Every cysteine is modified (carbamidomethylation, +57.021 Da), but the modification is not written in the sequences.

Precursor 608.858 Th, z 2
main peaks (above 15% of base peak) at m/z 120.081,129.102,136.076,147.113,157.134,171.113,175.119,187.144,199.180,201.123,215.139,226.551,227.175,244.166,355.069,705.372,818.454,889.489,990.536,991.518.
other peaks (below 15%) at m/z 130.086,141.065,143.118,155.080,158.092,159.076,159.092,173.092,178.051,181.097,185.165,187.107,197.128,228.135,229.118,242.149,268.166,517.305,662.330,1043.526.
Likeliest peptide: LLTALGLTMQR [99%]
Theoretical neutral mass: 1215.7009 Da
Order taken from the database: G6-Q10
Marked peaks: 158.092 is y1-NH3, 175.119 is y1, 199.180 is a2, 227.175 is b2, 242.149 is int ALG, 705.372 is y6, 818.454 is y7, 889.489 is y8, 990.536 is y9

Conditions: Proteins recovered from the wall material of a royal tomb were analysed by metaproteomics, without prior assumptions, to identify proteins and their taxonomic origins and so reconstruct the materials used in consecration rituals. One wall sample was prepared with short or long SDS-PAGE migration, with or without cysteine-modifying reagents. The sample: material: tomb wall material. The enzyme used for digestion was trypsin. MS instrument: Orbitrap Exploris 480.